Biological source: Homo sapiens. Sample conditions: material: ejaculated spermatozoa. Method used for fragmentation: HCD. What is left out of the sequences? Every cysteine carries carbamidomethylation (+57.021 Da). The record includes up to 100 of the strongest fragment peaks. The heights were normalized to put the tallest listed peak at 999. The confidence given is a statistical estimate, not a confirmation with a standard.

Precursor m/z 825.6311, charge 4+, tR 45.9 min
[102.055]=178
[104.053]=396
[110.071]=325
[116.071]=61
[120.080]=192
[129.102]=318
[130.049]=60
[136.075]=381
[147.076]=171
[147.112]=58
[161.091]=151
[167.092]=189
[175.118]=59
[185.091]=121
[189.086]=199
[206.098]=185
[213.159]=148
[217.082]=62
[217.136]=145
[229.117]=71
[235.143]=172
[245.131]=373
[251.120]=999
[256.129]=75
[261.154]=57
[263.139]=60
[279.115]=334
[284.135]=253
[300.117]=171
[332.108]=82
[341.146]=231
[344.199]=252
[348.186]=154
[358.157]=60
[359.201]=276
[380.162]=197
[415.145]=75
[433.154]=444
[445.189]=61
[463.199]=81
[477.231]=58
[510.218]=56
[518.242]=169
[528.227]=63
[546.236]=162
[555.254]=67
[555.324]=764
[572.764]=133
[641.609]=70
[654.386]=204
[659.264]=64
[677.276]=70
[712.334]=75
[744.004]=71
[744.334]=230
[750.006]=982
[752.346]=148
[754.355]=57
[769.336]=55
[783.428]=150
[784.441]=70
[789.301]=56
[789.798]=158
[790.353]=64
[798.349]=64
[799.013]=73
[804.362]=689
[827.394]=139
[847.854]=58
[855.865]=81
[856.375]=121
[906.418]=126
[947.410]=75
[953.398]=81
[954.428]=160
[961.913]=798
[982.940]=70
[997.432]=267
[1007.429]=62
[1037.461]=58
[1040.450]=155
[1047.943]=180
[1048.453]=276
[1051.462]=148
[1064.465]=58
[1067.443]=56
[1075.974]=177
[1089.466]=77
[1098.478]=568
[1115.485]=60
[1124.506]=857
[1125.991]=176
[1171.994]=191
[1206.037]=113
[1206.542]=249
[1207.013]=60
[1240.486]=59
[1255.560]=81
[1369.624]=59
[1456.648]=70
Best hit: TSEDIMLVYPAGDQNTYKETHGHTANAAHQ
Assignment confidence: 99%
Also possible: -
Mods: none
Monoisotopic mass: 3298.4949 Da
Mass error: +0.1 ppm
Explained intensity: 43%
Bond coverage: 15 of 29
Protein: Fibrous sheath-interacting protein 2 (FSIP2, Q5CZC0)
Location: 339-368
Order not fixed by the main ion series: T1-S2, E3-D4, G12-D13, Q14-E19, T20-H21, G22-H23, T24-A28
Fragment ions: 750.006 = y21^3+ | 1124.506 = y21^2+ | 804.362 = y22^3+ | 433.154 = b4 | 104.053 = imm. M | 136.075 = imm. Y | 110.071 = imm. H | 284.135 = y2 | 344.199 = internal MLV | 1206.542 = y22^2+ isotope | 341.146 = internal PAGD | 189.086 = b2 | 102.055 = imm. E | 1075.974 = y20^2+ | 300.117 = b3-H2O | 147.076 = y1 | 518.242 = a5 | 546.236 = b5 | 954.428 = y17^2+ | 1040.450 = y19^2+ | 161.091 = a2 | 572.764 = y11^2+ | 906.418 = y9 | 1206.037 = y22^2+ | 332.108 = internal SED | 1255.560 = y23^2+ | 415.145 = b4-H2O | 712.334 = y7 | 677.276 = b6 | 790.353 = b7 | 659.264 = b6-H2O | 528.227 = b5-H2O | 445.189 = internal SEDI | 1115.485 = y21-H2O^2+ | 358.157 = internal EDI | 130.049 = y1-NH3